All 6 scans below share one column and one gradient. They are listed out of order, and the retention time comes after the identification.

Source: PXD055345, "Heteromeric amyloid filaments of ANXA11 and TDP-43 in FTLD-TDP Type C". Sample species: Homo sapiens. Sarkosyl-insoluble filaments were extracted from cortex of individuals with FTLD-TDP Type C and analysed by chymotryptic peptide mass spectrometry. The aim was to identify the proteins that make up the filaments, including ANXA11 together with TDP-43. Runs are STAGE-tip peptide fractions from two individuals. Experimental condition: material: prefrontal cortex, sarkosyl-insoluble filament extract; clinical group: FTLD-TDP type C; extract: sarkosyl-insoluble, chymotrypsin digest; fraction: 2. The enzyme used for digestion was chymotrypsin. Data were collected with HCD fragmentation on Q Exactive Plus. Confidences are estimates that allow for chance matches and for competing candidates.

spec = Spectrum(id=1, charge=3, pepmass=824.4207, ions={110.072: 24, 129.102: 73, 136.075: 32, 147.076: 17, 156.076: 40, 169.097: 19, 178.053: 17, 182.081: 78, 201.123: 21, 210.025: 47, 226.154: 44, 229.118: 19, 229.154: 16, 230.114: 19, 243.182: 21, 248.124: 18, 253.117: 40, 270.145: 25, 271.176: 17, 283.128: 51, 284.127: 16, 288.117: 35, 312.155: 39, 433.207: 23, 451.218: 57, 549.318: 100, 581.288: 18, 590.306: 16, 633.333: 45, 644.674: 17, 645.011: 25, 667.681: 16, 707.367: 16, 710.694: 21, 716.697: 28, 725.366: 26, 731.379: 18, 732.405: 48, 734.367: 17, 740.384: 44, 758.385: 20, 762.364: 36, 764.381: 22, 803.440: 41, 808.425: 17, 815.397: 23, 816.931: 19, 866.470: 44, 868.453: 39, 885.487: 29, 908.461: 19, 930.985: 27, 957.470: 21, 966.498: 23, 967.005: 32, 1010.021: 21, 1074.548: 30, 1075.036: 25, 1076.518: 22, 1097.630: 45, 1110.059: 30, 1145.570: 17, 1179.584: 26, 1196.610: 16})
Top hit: RYLAEVASGEKKNSVVEASEAAY
Chance of being right: 99%
Close rivals: none
What each peak is: 136.075 imm Y, 182.081 y1, 253.117 y2, 288.117 int EAS, 633.333 b5, 732.405 b6, 758.385 b14-18(2+), 803.440 b7, 808.425 b15-17(2+), 816.931 b15(2+), 866.470 b16(2+), 930.985 b17(2+), 966.498 b18(2+), 967.005 b18(2+)+i, 1010.021 b19(2+), 1074.548 b20(2+), 1076.518 b10, 1110.059 b21(2+), 1145.570 b22(2+)
RT: 58.0 min

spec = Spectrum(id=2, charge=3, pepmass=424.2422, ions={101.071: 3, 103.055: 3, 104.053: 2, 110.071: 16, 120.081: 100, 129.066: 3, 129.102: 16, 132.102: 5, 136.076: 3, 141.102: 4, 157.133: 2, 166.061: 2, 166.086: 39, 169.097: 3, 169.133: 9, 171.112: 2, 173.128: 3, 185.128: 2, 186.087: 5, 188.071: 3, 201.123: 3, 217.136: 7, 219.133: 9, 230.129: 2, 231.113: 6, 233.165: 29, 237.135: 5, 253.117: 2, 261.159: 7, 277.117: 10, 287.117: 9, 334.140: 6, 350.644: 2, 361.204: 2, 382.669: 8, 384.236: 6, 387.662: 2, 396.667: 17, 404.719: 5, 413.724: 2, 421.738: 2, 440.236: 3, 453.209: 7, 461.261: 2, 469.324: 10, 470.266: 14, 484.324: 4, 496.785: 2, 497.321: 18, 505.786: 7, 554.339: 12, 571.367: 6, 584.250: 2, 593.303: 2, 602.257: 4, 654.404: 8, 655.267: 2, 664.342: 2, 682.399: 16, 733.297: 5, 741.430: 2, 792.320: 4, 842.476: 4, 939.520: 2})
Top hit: FIAPTGHSLKSL
Chance of being right: 99%
Close rivals: none
What each peak is: 110.071 imm H, 120.081 imm F, 132.102 y1, 141.102 int AP-28, 157.133 int IA-28, 169.097 int AP, 185.128 int IA, 201.123 y2-18, 219.133 y2, 233.165 a2, 261.159 b2, 421.738 y8(2+), 461.261 y9-18(2+), 470.266 y9(2+), 496.785 y10-18(2+), 505.786 y10(2+), 593.303 int PTGHSL, 741.430 y7, 842.476 y8, 939.520 y9
RT: 61.3 min

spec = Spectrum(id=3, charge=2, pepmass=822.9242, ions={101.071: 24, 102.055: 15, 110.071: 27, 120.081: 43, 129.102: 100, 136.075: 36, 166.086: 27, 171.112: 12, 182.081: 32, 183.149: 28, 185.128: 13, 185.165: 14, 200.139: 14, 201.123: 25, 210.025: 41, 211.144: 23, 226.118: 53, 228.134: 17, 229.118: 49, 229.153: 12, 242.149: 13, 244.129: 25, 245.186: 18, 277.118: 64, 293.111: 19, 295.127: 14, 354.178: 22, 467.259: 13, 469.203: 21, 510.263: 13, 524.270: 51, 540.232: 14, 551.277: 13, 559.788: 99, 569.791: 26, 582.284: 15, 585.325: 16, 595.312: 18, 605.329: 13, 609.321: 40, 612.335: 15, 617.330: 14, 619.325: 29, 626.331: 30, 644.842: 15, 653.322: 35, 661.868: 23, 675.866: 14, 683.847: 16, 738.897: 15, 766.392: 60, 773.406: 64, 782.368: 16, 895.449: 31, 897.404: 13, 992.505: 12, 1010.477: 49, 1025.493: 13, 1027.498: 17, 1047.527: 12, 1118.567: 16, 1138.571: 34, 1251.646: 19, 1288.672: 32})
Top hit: IPQQDALEDKIVEF
Chance of being right: 99%
Close rivals: none
What each peak is: 101.071 imm Q, 102.055 imm E, 120.081 imm F, 166.086 y1, 183.149 a2, 211.144 b2, 277.118 y2-18, 295.127 y2, 354.178 int PQQ, 467.259 b4, 469.203 int PQQD, 569.791 b10(2+), 582.284 b5, 617.330 b11-18(2+), 626.331 b11(2+), 653.322 b6, 675.866 b12(2+), 766.392 y13(2+), 895.449 b8, 1010.477 b9, 1138.571 b10, 1251.646 b11
RT: 92.3 min

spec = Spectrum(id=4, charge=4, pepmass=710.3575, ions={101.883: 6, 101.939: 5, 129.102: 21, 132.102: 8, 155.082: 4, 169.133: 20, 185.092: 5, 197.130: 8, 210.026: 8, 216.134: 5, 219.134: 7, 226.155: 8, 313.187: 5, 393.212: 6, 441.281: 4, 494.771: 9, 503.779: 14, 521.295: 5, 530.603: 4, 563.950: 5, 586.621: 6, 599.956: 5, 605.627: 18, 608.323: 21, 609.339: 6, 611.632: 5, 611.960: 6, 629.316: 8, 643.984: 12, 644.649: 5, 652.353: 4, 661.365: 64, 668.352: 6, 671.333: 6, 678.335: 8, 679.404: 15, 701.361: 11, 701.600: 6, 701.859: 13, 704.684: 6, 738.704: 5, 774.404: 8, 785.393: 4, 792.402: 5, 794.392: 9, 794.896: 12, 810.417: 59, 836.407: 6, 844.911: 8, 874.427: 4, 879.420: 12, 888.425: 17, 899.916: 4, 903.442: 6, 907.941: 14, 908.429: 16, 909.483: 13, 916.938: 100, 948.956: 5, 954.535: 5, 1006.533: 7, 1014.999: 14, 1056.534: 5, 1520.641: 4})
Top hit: SPKKGSEASAASRQSDTSGPVTTSKSSSL
Chance of being right: 99%
Close rivals: none
What each peak is: 132.102 y1, 155.082 int GP, 169.133 int PV-28, 185.092 b2, 197.130 int PV, 216.134 int SK, 219.134 y2, 226.155 int PK, 313.187 b3, 393.212 b8(2+), 441.281 b4, 494.771 y10-18(2+), 503.779 y10(2+), 521.295 y5, 608.323 y6, 611.632 b19(3+), 643.984 b20(3+), 785.393 b16-18(2+), 792.402 y8-18, 794.392 b16(2+), 794.896 b16(2+)+i, 810.417 y8, 836.407 b17-17(2+), 844.911 b17(2+), 879.420 b18-18(2+), 888.425 b18(2+), 907.941 b19-18(2+), 908.429 b19-17(2+), 909.483 y9, 916.938 b19(2+), 1006.533 y10, 1014.999 b21(2+), 1056.534 b22-18(2+)
RT: 20.9 min

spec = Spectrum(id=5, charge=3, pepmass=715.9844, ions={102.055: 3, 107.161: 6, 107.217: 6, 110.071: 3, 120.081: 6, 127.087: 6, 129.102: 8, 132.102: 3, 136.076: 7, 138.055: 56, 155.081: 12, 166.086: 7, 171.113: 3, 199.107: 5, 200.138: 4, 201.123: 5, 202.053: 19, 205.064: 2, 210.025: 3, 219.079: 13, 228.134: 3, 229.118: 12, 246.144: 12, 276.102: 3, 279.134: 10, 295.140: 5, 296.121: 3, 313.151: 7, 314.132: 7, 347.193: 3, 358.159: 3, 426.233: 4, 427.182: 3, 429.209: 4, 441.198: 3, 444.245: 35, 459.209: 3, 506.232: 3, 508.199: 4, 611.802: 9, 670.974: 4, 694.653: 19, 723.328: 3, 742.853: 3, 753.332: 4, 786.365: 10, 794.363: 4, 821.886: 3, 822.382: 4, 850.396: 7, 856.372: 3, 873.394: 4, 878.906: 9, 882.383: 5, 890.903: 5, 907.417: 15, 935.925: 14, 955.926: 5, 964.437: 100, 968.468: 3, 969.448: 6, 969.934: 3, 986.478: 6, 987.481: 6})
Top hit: AM[+15.9949]GGGGGASFDRAIEMERGNF
Chance of being right: 99%
Close rivals: none
What each peak is: 102.055 imm E, 120.081 imm F, 155.081 b2-64, 166.086 y1, 219.079 b2, 276.102 b3, 506.232 int SFDR, 611.802 y10(2+), 694.653 parent-64(3+), 742.853 y12(2+), 753.332 y6, 786.365 y13(2+), 821.886 y14(2+), 822.382 y14(2+)+i, 850.396 y15(2+), 878.906 y16(2+), 882.383 y7, 907.417 y17(2+), 935.925 y18(2+), 955.926 y19-17(2+), 964.437 y19(2+)
Another precursor seems to contribute: IDETVNSNIPTNL (2+), giving 132.102 y1, 229.118 b2, 246.144 y2, 347.193 y3, 358.159 b3, 444.245 y4, 459.209 b4, 873.394 b8, 986.478 b9
RT: 79.2 min

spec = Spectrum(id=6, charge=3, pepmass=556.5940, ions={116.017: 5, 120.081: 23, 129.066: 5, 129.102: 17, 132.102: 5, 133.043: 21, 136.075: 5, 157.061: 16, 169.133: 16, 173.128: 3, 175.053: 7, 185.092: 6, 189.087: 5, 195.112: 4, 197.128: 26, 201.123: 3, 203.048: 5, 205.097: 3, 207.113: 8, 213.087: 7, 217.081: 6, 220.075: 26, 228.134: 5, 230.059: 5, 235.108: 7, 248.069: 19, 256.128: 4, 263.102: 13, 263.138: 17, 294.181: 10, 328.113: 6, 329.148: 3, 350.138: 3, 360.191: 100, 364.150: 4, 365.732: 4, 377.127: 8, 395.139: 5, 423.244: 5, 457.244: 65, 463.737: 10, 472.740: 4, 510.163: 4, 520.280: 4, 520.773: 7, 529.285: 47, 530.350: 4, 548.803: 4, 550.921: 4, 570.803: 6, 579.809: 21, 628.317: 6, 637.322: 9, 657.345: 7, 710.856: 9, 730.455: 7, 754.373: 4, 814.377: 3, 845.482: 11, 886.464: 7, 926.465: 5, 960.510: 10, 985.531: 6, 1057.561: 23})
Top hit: C[+57.0215]SFDTPDDSIRNKL
Chance of being right: 99%
Close rivals: none
What each peak is: 120.081 imm F, 132.102 y1, 133.043 a1, 173.128 int SI-28, 185.092 int PD-28, 189.087 int DT-28, 201.123 int SI, 207.113 int SF-28, 213.087 int PD, 217.081 int DT, 220.075 a2, 230.059 b2-18, 235.108 int SF, 248.069 b2, 263.102 int FD, 328.113 int PDD, 364.150 int FDT, 365.732 y6(2+), 377.127 b3-18, 395.139 b3, 423.244 y7(2+), 510.163 b4, 520.280 y9-18(2+), 520.773 y9-17(2+), 529.285 y9(2+), 550.921 parent-17(3+), 570.803 y10-18(2+), 579.809 y10(2+), 628.317 y11-18(2+), 637.322 y11(2+), 710.856 y12(2+), 730.455 y6, 754.373 y13(2+), 845.482 y7, 960.510 y8, 1057.561 y9
RT: 62.7 min